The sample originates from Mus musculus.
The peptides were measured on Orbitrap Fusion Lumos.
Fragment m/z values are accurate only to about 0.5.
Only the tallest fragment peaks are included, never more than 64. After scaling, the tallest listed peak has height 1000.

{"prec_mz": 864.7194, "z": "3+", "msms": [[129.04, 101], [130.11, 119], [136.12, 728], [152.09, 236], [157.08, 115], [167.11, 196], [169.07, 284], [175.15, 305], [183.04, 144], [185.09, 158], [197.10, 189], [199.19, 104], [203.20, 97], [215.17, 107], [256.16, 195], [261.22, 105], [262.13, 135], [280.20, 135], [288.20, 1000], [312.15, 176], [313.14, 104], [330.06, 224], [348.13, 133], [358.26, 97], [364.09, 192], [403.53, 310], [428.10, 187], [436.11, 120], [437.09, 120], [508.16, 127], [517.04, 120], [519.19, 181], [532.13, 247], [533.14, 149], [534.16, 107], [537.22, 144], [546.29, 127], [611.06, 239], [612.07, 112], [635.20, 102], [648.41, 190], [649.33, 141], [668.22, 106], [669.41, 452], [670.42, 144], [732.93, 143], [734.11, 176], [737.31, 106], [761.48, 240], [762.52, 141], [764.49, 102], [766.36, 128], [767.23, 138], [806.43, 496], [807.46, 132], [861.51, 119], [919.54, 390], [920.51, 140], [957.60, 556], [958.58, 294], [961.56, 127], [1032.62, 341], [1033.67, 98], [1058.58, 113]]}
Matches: {"VPS(+79.97)PLT(+79.97)DEEGDFILIHHEDLR": "99%"}
Modified residues: phosphorylation on S3 and phosphorylation on T6
Elemental formula: C108H168N28O42P2
Mass error: +0.7 ppm
Explained intensity: 36%
Cleavages seen: 9 of 20
From protein: Coiled-coil and C2 domain-containing protein 1B (Cc2d1b, Q8BRN9)
Protein positions: 581-601
Taxon: Mus musculus
Stretches of unproven order: V1-P2, P4-E9, G10-I13, H17-D19
Ion assignments: 169.07 = a2+, 175.15 = y1+, 197.10 = b2+, 288.20 = y2+, 364.09 = b3+, 517.04 = y8++, 546.29 = a5+, 669.41 = y5+, 670.42 = y5+ M+1, 732.93 = y12++, 737.31 = b6-H2O+, 806.43 = y6+, 807.46 = y6+ M+1, 919.54 = y7+, 920.51 = y7+ M+1, 1032.62 = y8+, 1033.67 = y8+ M+1